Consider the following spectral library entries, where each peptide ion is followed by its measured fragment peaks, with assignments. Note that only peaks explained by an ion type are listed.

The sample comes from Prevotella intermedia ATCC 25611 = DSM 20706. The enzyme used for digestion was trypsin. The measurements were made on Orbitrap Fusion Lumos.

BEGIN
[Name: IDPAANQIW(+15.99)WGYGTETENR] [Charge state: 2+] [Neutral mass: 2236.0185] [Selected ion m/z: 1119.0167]
m/z Intensität Zuordnung
169.097 22 internal-PA
240.135 22 internal-PAA
243.109 20 internal-NQ
244.093 11 internal-EN
284.124 15 internal-DPA
289.162 21 y2
314.146 10 internal-ANQ
354.178 26 internal-PAAN
355.161 12 internal-DPAA
356.193 10 internal-NQI
397.209 13 b4
468.246 12 b5
482.235 28 internal-PAANQ
519.253 20 y4
595.321 13 internal-PAANQI
693.321 18 b7-NH3
710.347 30 b7
749.341 10 y6
806.370 37 y7
823.431 14 b8
969.426 18 y8
1026.450 66 y9
1195.504 7 y10-NH3
1212.527 56 y10
1396.592 91 y11-H2O
1414.602 100 y11
1527.686 31 y12
1638.730 7 y13-NH3
1655.741 10 y13
1769.784 18 y14
END
Estimated confidence: good